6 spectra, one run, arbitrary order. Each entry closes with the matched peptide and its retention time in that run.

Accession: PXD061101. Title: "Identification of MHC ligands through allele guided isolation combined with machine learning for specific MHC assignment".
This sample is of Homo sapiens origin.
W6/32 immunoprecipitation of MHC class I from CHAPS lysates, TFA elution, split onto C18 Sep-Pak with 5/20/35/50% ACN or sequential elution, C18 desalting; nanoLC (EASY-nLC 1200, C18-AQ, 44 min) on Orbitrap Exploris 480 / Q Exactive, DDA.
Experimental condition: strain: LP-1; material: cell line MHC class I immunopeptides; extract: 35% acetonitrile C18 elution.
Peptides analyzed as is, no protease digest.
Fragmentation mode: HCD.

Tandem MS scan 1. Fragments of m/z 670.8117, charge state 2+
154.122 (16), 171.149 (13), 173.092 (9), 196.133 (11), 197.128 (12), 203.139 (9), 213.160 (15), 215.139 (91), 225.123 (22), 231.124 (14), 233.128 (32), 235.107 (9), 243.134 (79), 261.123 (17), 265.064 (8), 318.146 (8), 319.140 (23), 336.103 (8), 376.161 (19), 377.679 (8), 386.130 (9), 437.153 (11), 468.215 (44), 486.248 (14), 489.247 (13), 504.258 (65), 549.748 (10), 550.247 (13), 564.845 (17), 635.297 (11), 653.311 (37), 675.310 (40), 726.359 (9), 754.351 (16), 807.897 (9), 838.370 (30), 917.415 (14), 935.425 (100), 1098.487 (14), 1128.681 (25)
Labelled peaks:
| m/z | ion |
|---|---|
| 319.140 | y2 +HY |
| 376.161 | y3 +G |
| 489.247 | y4 +L |
| 675.310 | y6 +GE |
| 838.370 | y7 +Y |
| 935.425 | y8 +P |
| 468.215 | y8^2+ |
| 1098.487 | y9 +Y |
| 549.748 | y9^2+ |
| 243.134 | b2 +EL |
| 917.415 | y8-18 |
| 225.123 | b2-18 |
| 215.139 | a2 |
| 233.128 | internal-YP-28 |
| 261.123 | internal-YP |
| 318.146 | internal-PYG |
| 550.247 | y9^2+ isotope |
Candidates, best first:
* ELYPYGELGHY (prob. 0.99)
Eluted at 61.8 min

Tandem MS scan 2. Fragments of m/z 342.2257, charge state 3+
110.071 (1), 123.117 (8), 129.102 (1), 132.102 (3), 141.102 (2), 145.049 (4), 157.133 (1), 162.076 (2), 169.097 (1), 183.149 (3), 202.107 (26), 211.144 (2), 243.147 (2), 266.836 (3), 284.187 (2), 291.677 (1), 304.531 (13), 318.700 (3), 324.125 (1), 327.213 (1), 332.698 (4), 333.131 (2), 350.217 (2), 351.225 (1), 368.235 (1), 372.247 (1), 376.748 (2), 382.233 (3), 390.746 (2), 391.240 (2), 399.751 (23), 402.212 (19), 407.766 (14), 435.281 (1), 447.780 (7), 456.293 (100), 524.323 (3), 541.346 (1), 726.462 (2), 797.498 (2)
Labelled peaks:
| m/z | ion |
|---|---|
| 132.102 | y1 +L |
| 372.247 | y6^2+ |
| 407.766 | y7^2+ +A |
| 456.293 | y8^2+ +P |
| 304.531 | y8^3+ |
| 211.144 | b2 +IP |
| 726.462 | y6-17 |
| 797.498 | y7-17 |
| 447.780 | y8-17^2+ |
| 183.149 | a2 |
| 141.102 | internal-PA-28 |
| 169.097 | internal-PA |
Candidates, best first:
* IPATRRVVL (prob. 0.99)
Eluted at 28.1 min

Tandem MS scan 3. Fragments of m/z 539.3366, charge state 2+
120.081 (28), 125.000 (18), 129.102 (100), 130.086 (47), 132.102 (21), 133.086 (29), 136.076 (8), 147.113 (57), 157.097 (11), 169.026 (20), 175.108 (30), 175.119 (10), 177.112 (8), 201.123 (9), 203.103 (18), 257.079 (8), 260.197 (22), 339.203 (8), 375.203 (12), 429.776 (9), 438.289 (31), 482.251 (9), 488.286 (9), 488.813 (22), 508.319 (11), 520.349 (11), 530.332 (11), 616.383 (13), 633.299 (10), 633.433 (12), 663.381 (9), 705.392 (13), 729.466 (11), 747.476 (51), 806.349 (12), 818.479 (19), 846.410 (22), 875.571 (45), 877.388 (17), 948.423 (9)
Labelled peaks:
| m/z | ion |
|---|---|
| 147.113 | y1 +K |
| 260.197 | y2 +I |
| 520.349 | y4 +FL |
| 633.433 | y5 +L |
| 747.476 | y6 +N |
| 875.571 | y7 +K |
| 438.289 | y7^2+ |
| 488.813 | y8^2+ +T |
| 203.103 | b2 +TT |
| 705.392 | b6 |
| 818.479 | b7 +L |
| 129.102 | y1-18 |
| 130.086 | y1-17 |
| 429.776 | y7-17^2+ |
| 175.108 | a2 |
| 530.332 | precursor-18^2+ |
| 375.203 | internal-NLF |
| 488.286 | internal-NLFL |
| 120.081 | imm F |
Candidates, best first:
* TTKNLFLIK (prob. 0.99)
Eluted at 42.3 min

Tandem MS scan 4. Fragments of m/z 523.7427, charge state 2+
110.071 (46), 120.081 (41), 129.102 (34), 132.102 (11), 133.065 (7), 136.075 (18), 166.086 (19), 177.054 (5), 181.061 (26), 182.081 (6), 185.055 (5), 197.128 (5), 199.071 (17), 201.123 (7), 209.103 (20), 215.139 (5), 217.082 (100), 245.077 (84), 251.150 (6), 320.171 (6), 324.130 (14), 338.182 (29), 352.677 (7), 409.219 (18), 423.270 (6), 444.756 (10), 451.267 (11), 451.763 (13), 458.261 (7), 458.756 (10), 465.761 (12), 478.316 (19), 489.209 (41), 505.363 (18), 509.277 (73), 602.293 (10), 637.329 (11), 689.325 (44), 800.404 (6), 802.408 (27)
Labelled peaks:
| m/z | ion |
|---|---|
| 166.086 | y1 +F |
| 489.209 | y4 +HAD |
| 602.293 | y5 +I |
| 689.325 | y6 +S |
| 802.408 | y7 +I |
| 245.077 | b2 +DE |
| 217.082 | a2 |
| 201.123 | internal-IS |
| 209.103 | internal-HA |
| 251.150 | internal-IH |
| 320.171 | internal-SIH-18 |
| 324.130 | internal-HAD |
| 338.182 | internal-SIH |
| 409.219 | internal-SIHA |
| 451.267 | internal-ISIH |
| 110.071 | imm H |
| 120.081 | imm F |
Candidates, best first:
* DEISIHADF (prob. 0.99)
Eluted at 57.9 min

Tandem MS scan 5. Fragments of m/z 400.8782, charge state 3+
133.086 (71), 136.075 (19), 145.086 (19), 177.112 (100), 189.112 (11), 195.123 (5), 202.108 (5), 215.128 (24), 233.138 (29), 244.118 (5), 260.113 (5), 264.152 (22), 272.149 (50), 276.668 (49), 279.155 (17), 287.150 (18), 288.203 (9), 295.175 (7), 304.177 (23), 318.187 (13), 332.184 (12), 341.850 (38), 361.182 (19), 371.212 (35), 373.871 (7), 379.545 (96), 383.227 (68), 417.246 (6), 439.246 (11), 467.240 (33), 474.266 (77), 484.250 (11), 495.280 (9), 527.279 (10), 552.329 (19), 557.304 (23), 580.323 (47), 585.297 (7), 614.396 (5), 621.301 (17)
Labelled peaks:
| m/z | ion |
|---|---|
| 288.203 | y2 +RL |
| 417.246 | y3 +E |
| 474.266 | y4 +G |
| 621.301 | y5 +M[Oxidation] |
| 527.279 | y8^2+ +RYL |
| 304.177 | b2 +FR |
| 467.240 | b3 +Y |
| 580.323 | b4 +L |
| 557.304 | y5-64 |
| 495.280 | y8-64^2+ |
| 287.150 | b2-17 |
| 439.246 | a3 |
| 552.329 | a4 |
| 379.545 | precursor-64^3+ |
| 136.075 | imm Y |
Candidates, best first:
* FRYLM[Oxidation]GERL (prob. 0.99)
Eluted at 39.7 min

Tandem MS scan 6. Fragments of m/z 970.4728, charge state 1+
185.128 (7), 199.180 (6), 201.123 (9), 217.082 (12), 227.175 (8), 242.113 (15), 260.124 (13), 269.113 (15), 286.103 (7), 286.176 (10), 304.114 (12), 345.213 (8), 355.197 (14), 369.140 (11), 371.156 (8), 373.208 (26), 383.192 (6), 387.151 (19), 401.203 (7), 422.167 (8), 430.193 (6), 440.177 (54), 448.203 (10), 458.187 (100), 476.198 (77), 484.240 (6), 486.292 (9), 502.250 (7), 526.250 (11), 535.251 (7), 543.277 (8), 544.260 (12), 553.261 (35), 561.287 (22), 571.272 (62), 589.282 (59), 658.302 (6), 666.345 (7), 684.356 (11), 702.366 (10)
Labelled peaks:
| m/z | ion |
|---|---|
| 269.113 | y2 +SY |
| 217.082 | b2 +SE |
| 304.114 | b3 +S |
| 476.198 | b5 +TA |
| 589.282 | b6 +I |
| 702.366 | b7 +I |
| 387.151 | b4-18 |
| 458.187 | b5-18 |
| 571.272 | b6-18 |
| 684.356 | b7-18 |
| 448.203 | a5 |
| 561.287 | a6 |
| 185.128 | internal-AI |
| 199.180 | internal-II-28 |
| 201.123 | internal-IS |
| 227.175 | internal-II |
| 242.113 | internal-STA-18 |
| 260.124 | internal-STA |
| 286.176 | internal-TAI |
| 373.208 | internal-STAI |
Candidates, best first:
* SESTAIISY (prob. 0.99)
Eluted at 49.1 min